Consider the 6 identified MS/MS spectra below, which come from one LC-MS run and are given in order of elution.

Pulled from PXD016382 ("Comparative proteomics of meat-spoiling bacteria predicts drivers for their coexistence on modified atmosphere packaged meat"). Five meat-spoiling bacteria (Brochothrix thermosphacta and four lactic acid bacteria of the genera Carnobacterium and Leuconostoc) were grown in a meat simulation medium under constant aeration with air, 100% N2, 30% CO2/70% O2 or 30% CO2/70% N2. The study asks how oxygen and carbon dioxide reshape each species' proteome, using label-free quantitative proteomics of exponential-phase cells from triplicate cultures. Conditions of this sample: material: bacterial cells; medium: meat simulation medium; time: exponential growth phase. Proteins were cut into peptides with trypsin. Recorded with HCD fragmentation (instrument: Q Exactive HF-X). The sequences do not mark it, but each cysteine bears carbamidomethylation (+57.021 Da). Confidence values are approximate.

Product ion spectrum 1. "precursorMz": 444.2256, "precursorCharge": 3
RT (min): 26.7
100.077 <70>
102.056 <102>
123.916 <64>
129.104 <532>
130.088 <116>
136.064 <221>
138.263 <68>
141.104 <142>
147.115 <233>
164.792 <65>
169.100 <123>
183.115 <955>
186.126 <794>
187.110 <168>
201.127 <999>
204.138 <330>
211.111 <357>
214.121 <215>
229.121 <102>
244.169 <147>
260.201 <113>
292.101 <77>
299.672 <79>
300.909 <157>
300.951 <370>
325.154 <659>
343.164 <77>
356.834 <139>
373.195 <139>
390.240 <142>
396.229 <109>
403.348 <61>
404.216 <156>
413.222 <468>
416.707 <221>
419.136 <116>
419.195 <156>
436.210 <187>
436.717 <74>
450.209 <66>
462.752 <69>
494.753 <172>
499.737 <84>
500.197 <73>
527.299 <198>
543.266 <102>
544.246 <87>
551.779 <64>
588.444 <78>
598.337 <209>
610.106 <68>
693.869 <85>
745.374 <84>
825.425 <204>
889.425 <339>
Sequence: EVNVGSM[Oxidation]AHSVGK - 0.99
PTMs: oxidation on M7 | Mass error: +15.2 ppm | Bonds covered: 10 of 12
Fragment ions:
100.077 <70> "unknown"
102.056 <102> "a1"
123.916 <64> "unknown"
129.104 <532> "y1-H2O"
130.088 <116> "y1-NH3"
136.064 <221> "unknown"
138.263 <68> "unknown"
141.104 <142> "unknown"
147.115 <233> "y1"
164.792 <65> "unknown"
169.100 <123> "unknown"
183.115 <955> "unknown"
186.126 <794> "y2-H2O"
187.110 <168> "y2-NH3"
201.127 <999> "a2"
204.138 <330> "y2"
211.111 <357> "b2-H2O"
214.121 <215> "int(VN)"
229.121 <102> "b2"
244.169 <147> "unknown"
260.201 <113> "unknown"
292.101 <77> "int(GSM[Oxidation])"
299.672 <79> "y6++"
300.909 <157> "unknown"
300.951 <370> "unknown"
325.154 <659> "b3-H2O"
343.164 <77> "b3"
356.834 <139> "unknown"
373.195 <139> "y7++"
390.240 <142> "y4"
396.229 <109> "unknown"
403.348 <61> "unknown"
404.216 <156> "unknown"
413.222 <468> "unknown"
416.707 <221> "y8++"
419.136 <116> "unknown"
419.195 <156> "unknown"
436.210 <187> "y9-H2O++"
436.717 <74> "unknown"
450.209 <66> "unknown"
462.752 <69> "y10-CH4SO++"
494.753 <172> "y10++"
499.737 <84> "unknown"
500.197 <73> "unknown"
527.299 <198> "y5"
543.266 <102> "y11-NH3++"
544.246 <87> "unknown"
551.779 <64> "y11++"
588.444 <78> "unknown"
598.337 <209> "y6"
610.106 <68> "unknown"
693.869 <85> "unknown"
745.374 <84> "y7"
825.425 <204> "y9-CH4SO"
889.425 <339> "y9"

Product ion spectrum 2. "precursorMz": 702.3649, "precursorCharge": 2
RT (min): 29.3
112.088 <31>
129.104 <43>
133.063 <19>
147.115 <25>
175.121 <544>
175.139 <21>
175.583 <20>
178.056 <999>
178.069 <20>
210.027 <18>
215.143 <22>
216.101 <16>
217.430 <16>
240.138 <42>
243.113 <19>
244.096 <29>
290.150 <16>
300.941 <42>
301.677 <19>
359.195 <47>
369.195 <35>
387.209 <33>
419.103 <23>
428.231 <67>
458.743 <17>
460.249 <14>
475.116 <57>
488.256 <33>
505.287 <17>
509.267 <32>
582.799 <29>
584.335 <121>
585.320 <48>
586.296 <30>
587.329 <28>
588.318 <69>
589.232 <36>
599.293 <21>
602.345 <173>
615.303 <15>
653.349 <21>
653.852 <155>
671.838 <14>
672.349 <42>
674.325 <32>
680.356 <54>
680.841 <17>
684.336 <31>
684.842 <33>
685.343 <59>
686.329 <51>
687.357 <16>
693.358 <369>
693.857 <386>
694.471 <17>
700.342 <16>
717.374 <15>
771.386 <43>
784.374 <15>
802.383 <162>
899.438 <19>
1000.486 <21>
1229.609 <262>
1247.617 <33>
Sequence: [Gln->pyro-Glu]-QKFTQADGRVDR - 0.99
PTMs: cyclisation to pyroglutamate on the N-terminus | Mass error: +14.2 ppm | Bonds covered: 7 of 11
Fragment ions:
112.088 <31> "Imm-R-NH3"
129.104 <43> "unknown"
133.063 <19> "unknown"
147.115 <25> "unknown"
175.121 <544> "y1"
175.139 <21> "unknown"
175.583 <20> "unknown"
178.056 <999> "unknown"
178.069 <20> "unknown"
210.027 <18> "unknown"
215.143 <22> "unknown"
216.101 <16> "unknown"
217.430 <16> "unknown"
240.138 <42> "b2"
243.113 <19> "unknown"
244.096 <29> "int(ADG)"
290.150 <16> "y2"
300.941 <42> "unknown"
301.677 <19> "unknown"
359.195 <47> "unknown"
369.195 <35> "b3-H2O"
387.209 <33> "b3"
419.103 <23> "unknown"
428.231 <67> "int(DGRV)"
458.743 <17> "y8++"
460.249 <14> "unknown"
475.116 <57> "unknown"
488.256 <33> "b4"
505.287 <17> "int(KFTQ)"
509.267 <32> "y9++"
582.799 <29> "y10++"
584.335 <121> "y5-H2O"
585.320 <48> "y5-NH3"
586.296 <30> "unknown"
587.329 <28> "unknown"
588.318 <69> "unknown"
589.232 <36> "unknown"
599.293 <21> "b5-NH3"
602.345 <173> "y5"
615.303 <15> "b11++"
653.349 <21> "unknown"
653.852 <155> "unknown"
671.838 <14> "unknown"
672.349 <42> "unknown"
674.325 <32> "unknown"
680.356 <54> "unknown"
680.841 <17> "unknown"
684.336 <31> "unknown"
684.842 <33> "unknown"
685.343 <59> "unknown"
686.329 <51> "unknown"
687.357 <16> "b6"
693.358 <369> "prec-H2O++"
693.857 <386> "prec-NH3++"
694.471 <17> "unknown"
700.342 <16> "y6-NH3"
717.374 <15> "y6"
771.386 <43> "y7-NH3"
784.374 <15> "b7-H2O"
802.383 <162> "b7"
899.438 <19> "y8-NH3"
1000.486 <21> "y9-NH3"
1229.609 <262> "b11"
1247.617 <33> "unknown"

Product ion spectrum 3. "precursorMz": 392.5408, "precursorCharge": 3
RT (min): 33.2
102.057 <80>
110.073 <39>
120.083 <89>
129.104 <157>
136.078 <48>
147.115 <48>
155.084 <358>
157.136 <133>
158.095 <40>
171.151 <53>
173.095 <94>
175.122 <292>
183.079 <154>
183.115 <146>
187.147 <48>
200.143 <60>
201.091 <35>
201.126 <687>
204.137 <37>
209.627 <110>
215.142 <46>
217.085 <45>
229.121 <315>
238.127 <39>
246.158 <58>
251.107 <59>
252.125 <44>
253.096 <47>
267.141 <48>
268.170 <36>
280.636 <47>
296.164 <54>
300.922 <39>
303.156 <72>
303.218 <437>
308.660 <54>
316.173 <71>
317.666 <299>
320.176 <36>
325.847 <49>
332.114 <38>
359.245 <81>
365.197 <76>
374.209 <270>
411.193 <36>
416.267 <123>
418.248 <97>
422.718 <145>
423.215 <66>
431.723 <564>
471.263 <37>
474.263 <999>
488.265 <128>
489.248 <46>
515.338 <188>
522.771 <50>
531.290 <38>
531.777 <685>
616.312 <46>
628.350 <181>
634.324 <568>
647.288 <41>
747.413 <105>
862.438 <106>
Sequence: EALDLTDDKR - 0.99
PTMs: none | Mass error: +14.9 ppm | Bonds covered: 8 of 9
Fragment ions:
102.057 <80> "a1"
110.073 <39> "unknown"
120.083 <89> "unknown"
129.104 <157> "unknown"
136.078 <48> "unknown"
147.115 <48> "unknown"
155.084 <358> "unknown"
157.136 <133> "unknown"
158.095 <40> "y1-NH3"
171.151 <53> "unknown"
173.095 <94> "a2"
175.122 <292> "y1"
183.079 <154> "b2-H2O"
183.115 <146> "unknown"
187.147 <48> "int(LT-CO)"
200.143 <60> "unknown"
201.091 <35> "b2"
201.126 <687> "int(LD-CO)"
204.137 <37> "unknown"
209.627 <110> "y3++"
215.142 <46> "int(LT)"
217.085 <45> "int(TD)"
229.121 <315> "int(LD)"
238.127 <39> "unknown"
246.158 <58> "unknown"
251.107 <59> "unknown"
252.125 <44> "unknown"
253.096 <47> "unknown"
267.141 <48> "y4++"
268.170 <36> "unknown"
280.636 <47> "unknown"
296.164 <54> "b3-H2O"
300.922 <39> "unknown"
303.156 <72> "unknown"
303.218 <437> "y2"
308.660 <54> "y5-H2O++"
316.173 <71> "unknown"
317.666 <299> "y5++"
320.176 <36> "unknown"
325.847 <49> "y8+++"
332.114 <38> "int(TDD)"
359.245 <81> "unknown"
365.197 <76> "unknown"
374.209 <270> "y6++"
411.193 <36> "b4-H2O"
416.267 <123> "unknown"
418.248 <97> "y3"
422.718 <145> "y7-H2O++"
423.215 <66> "unknown"
431.723 <564> "y7++"
471.263 <37> "unknown"
474.263 <999> "unknown"
488.265 <128> "y8++"
489.248 <46> "unknown"
515.338 <188> "unknown"
522.771 <50> "unknown"
531.290 <38> "unknown"
531.777 <685> "unknown"
616.312 <46> "y5-H2O"
628.350 <181> "unknown"
634.324 <568> "y5"
647.288 <41> "unknown"
747.413 <105> "y6"
862.438 <106> "y7"

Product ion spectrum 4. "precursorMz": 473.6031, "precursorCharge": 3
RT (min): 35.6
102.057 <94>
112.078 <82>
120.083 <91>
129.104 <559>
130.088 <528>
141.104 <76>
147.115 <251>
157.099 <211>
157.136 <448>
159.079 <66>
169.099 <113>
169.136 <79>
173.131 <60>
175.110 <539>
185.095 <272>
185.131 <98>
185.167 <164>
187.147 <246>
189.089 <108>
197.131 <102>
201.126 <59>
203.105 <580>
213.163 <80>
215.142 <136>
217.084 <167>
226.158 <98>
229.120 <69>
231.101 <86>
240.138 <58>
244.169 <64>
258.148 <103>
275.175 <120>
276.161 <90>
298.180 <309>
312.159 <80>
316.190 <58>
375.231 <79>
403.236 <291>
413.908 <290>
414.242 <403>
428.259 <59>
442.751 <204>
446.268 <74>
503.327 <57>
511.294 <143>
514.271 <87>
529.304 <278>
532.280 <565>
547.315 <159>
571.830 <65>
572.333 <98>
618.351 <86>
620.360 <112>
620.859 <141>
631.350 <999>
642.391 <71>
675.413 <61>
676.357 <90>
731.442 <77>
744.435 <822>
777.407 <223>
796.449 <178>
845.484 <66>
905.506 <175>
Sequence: KAIDTITETAVEK - 0.99
PTMs: none | Mass error: +14.8 ppm | Bonds covered: 9 of 12
Fragment ions:
102.057 <94> "Imm-E"
112.078 <82> "unknown"
120.083 <91> "unknown"
129.104 <559> "y1-H2O"
130.088 <528> "y1-NH3"
141.104 <76> "unknown"
147.115 <251> "y1"
157.099 <211> "unknown"
157.136 <448> "unknown"
159.079 <66> "unknown"
169.099 <113> "unknown"
169.136 <79> "unknown"
173.131 <60> "unknown"
175.110 <539> "unknown"
185.095 <272> "unknown"
185.131 <98> "unknown"
185.167 <164> "unknown"
187.147 <246> "unknown"
189.089 <108> "unknown"
197.131 <102> "unknown"
201.126 <59> "unknown"
203.105 <580> "unknown"
213.163 <80> "unknown"
215.142 <136> "unknown"
217.084 <167> "unknown"
226.158 <98> "unknown"
229.120 <69> "unknown"
231.101 <86> "unknown"
240.138 <58> "unknown"
244.169 <64> "unknown"
258.148 <103> "y2-H2O"
275.175 <120> "unknown"
276.161 <90> "y2"
298.180 <309> "unknown"
312.159 <80> "unknown"
316.190 <58> "unknown"
375.231 <79> "y3"
403.236 <291> "unknown"
413.908 <290> "unknown"
414.242 <403> "unknown"
428.259 <59> "b4"
442.751 <204> "unknown"
446.268 <74> "y4"
503.327 <57> "unknown"
511.294 <143> "b5-H2O"
514.271 <87> "b10-NH3++"
529.304 <278> "b5"
532.280 <565> "unknown"
547.315 <159> "y5"
571.830 <65> "unknown"
572.333 <98> "unknown"
618.351 <86> "unknown"
620.360 <112> "unknown"
620.859 <141> "unknown"
631.350 <999> "unknown"
642.391 <71> "b6"
675.413 <61> "unknown"
676.357 <90> "y6"
731.442 <77> "unknown"
744.435 <822> "unknown"
777.407 <223> "y7"
796.449 <178> "unknown"
845.484 <66> "unknown"
905.506 <175> "unknown"

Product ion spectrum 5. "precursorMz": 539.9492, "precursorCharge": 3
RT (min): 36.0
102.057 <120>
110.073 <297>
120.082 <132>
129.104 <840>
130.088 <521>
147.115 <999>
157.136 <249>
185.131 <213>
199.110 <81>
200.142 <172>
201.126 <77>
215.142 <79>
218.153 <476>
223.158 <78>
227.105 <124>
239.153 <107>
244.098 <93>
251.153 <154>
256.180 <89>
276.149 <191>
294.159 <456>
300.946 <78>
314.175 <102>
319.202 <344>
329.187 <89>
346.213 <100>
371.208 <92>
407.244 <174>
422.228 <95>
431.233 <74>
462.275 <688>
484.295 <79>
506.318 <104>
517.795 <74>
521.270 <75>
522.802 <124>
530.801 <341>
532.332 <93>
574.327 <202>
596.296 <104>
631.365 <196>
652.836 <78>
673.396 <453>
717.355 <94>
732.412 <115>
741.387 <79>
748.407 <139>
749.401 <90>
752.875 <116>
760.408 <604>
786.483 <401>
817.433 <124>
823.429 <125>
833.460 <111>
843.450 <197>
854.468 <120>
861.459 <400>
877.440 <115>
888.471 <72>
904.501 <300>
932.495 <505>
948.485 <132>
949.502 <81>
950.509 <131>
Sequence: LAELNEAESEAASKR - 0.90
PTMs: none | Mass error: +15.6 ppm | Bonds covered: 8 of 14
Fragment ions:
102.057 <120> "Imm-E"
110.073 <297> "unknown"
120.082 <132> "unknown"
129.104 <840> "unknown"
130.088 <521> "unknown"
147.115 <999> "unknown"
157.136 <249> "a2"
185.131 <213> "b2"
199.110 <81> "unknown"
200.142 <172> "unknown"
201.126 <77> "unknown"
215.142 <79> "unknown"
218.153 <476> "unknown"
223.158 <78> "unknown"
227.105 <124> "unknown"
239.153 <107> "unknown"
244.098 <93> "unknown"
251.153 <154> "unknown"
256.180 <89> "unknown"
276.149 <191> "unknown"
294.159 <456> "unknown"
300.946 <78> "unknown"
314.175 <102> "b3"
319.202 <344> "unknown"
329.187 <89> "unknown"
346.213 <100> "unknown"
371.208 <92> "unknown"
407.244 <174> "unknown"
422.228 <95> "unknown"
431.233 <74> "unknown"
462.275 <688> "unknown"
484.295 <79> "unknown"
506.318 <104> "unknown"
517.795 <74> "unknown"
521.270 <75> "unknown"
522.802 <124> "unknown"
530.801 <341> "unknown"
532.332 <93> "y5"
574.327 <202> "unknown"
596.296 <104> "y11++"
631.365 <196> "unknown"
652.836 <78> "y12++"
673.396 <453> "unknown"
717.355 <94> "y13++"
732.412 <115> "unknown"
741.387 <79> "b7"
748.407 <139> "y7"
749.401 <90> "unknown"
752.875 <116> "y14++"
760.408 <604> "unknown"
786.483 <401> "unknown"
817.433 <124> "unknown"
823.429 <125> "unknown"
833.460 <111> "unknown"
843.450 <197> "unknown"
854.468 <120> "unknown"
861.459 <400> "unknown"
877.440 <115> "y8"
888.471 <72> "unknown"
904.501 <300> "unknown"
932.495 <505> "unknown"
948.485 <132> "y9"
949.502 <81> "unknown"
950.509 <131> "unknown"
Apparently also in the isolation window: VRDLFETAK (2+), giving y1 147.115, y2 218.153, b2 256.180, y3 319.202, b3 371.208, b4 484.295, b5 631.365, b6 760.408, y7 823.429, b7 861.459, b8 932.495

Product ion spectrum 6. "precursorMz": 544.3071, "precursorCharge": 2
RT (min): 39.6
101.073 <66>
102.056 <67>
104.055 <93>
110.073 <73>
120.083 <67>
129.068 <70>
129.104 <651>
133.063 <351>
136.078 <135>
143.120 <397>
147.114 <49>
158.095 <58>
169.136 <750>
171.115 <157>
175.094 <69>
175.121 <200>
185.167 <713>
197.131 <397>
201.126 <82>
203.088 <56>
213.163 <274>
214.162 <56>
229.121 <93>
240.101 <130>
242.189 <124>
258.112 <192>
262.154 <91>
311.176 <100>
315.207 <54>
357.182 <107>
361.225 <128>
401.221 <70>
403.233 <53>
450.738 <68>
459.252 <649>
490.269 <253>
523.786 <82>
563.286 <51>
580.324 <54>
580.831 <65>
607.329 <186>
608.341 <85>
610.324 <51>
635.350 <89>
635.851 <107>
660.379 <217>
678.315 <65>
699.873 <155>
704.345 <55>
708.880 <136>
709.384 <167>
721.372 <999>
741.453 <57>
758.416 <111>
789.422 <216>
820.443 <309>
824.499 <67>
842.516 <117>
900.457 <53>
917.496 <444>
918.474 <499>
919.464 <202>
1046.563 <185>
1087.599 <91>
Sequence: AVPVNGFVER - 0.99
PTMs: none | Mass error: +16.0 ppm | Bonds covered: 6 of 9
Fragment ions:
101.073 <66> "unknown"
102.056 <67> "Imm-E"
104.055 <93> "unknown"
110.073 <73> "unknown"
120.083 <67> "Imm-F"
129.068 <70> "unknown"
129.104 <651> "unknown"
133.063 <351> "unknown"
136.078 <135> "unknown"
143.120 <397> "a2"
147.114 <49> "unknown"
158.095 <58> "y1-NH3"
169.136 <750> "unknown"
171.115 <157> "b2"
175.094 <69> "unknown"
175.121 <200> "y1"
185.167 <713> "unknown"
197.131 <397> "unknown"
201.126 <82> "unknown"
203.088 <56> "unknown"
213.163 <274> "unknown"
214.162 <56> "unknown"
229.121 <93> "unknown"
240.101 <130> "unknown"
242.189 <124> "unknown"
258.112 <192> "unknown"
262.154 <91> "unknown"
311.176 <100> "int(PVN)"
315.207 <54> "unknown"
357.182 <107> "unknown"
361.225 <128> "unknown"
401.221 <70> "unknown"
403.233 <53> "y3"
450.738 <68> "y8-NH3++"
459.252 <649> "y8++"
490.269 <253> "unknown"
523.786 <82> "unknown"
563.286 <51> "unknown"
580.324 <54> "unknown"
580.831 <65> "unknown"
607.329 <186> "y5"
608.341 <85> "unknown"
610.324 <51> "unknown"
635.350 <89> "unknown"
635.851 <107> "unknown"
660.379 <217> "unknown"
678.315 <65> "unknown"
699.873 <155> "unknown"
704.345 <55> "y6-NH3"
708.880 <136> "unknown"
709.384 <167> "unknown"
721.372 <999> "y6"
741.453 <57> "unknown"
758.416 <111> "unknown"
789.422 <216> "unknown"
820.443 <309> "y7"
824.499 <67> "unknown"
842.516 <117> "unknown"
900.457 <53> "unknown"
917.496 <444> "y8"
918.474 <499> "unknown"
919.464 <202> "unknown"
1046.563 <185> "unknown"
1087.599 <91> "prec"
Apparently also in the isolation window: IVEQLKEEGIEVSR (3+), giving b2 213.163, y2 262.154, y3 361.225, y4 490.269, y6 660.379, y7 789.422, y9 1046.563